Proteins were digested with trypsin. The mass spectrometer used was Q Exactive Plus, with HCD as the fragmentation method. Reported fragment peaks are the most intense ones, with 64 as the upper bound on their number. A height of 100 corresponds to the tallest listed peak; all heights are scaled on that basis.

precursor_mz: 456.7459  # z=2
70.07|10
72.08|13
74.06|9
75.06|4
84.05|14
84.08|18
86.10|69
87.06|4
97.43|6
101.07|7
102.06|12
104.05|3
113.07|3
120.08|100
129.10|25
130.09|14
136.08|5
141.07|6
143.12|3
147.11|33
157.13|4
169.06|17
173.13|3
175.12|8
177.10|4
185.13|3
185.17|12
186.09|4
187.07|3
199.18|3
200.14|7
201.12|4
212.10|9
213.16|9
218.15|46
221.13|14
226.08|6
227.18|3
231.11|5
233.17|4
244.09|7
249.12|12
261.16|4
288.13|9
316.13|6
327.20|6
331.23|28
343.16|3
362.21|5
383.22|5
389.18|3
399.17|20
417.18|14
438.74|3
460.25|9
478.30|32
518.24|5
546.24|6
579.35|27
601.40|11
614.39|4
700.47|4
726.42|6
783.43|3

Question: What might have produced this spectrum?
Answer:
  EGFTFLAK | 99%

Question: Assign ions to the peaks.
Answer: 74.06 = Imm-T | 84.05 = Imm-E-H2O | 84.08 = Imm-K-NH3 | 86.10 = Imm-L/I | 102.06 = a1 | 120.08 = Imm-F | 129.10 = y1-H2O | 130.09 = y1-NH3 | 147.11 = y1 | 157.13 = int(LA-CO) | 169.06 = b2-H2O | 185.13 = int(LA) | 187.07 = b2 | 200.14 = y2-H2O | 201.12 = y2-NH3 | 218.15 = y2 | 221.13 = int(FT-CO) | 231.11 = int(FT-H2O) | 233.17 = int(FL-CO) | 249.12 = int(FT) | 261.16 = int(FL) | 316.13 = b3-H2O | 331.23 = y3 | 362.21 = int(TFL) | 383.22 = y7-H2O++ | 417.18 = b4-H2O | 478.30 = y4 | 579.35 = y5 | 726.42 = y6 | 783.43 = y7

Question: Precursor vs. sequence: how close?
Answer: That is an error of +2.2 ppm, since the calculated m/z is 456.7449.

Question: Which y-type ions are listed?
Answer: y1, y2, y3, y4, y5, y6 and y7.

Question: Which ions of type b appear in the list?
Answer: b2.